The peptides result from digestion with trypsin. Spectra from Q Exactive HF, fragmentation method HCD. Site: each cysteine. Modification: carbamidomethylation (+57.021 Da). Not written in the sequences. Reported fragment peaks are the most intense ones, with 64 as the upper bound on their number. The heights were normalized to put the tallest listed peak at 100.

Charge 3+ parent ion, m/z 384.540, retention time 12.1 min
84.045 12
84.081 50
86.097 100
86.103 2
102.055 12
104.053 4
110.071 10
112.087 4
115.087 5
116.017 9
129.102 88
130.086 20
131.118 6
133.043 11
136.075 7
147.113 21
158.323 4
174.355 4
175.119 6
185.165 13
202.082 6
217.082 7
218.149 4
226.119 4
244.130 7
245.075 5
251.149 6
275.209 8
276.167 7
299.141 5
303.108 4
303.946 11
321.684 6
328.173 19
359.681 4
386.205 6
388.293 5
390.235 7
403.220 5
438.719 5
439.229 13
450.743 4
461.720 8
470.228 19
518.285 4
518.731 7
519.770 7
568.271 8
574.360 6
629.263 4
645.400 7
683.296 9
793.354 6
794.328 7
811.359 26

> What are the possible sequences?
IVKQDEYTR
Certainty: very high

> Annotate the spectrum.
{"imm E-H2O": 84.045, "imm K-NH3": 84.081, "imm L/I": 86.097, "imm E": 102.055, "imm R-NH3": 112.087, "imm Y": 136.075, "y1": 175.119, "a2": 185.165, "y2": 276.167, "b7(2+)": 438.719, "y3": 439.229, "y7-NH3(2+)": 461.720, "y7(2+)": 470.228, "y8(2+)": 519.770, "y4": 568.271, "y5": 683.296, "y6-H2O": 793.354, "y6-NH3": 794.328, "y6": 811.359}

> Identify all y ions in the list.
y1, y2, y3, y4, y5, y6, y7 and y8.

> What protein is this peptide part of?
Titin (Ttn, A2ASS6), residues 8204 to 8212.

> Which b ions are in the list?
b7.

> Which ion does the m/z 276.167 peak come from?
mz=276.167; ion=y2; description=the last 2 residues (TR), charge 1+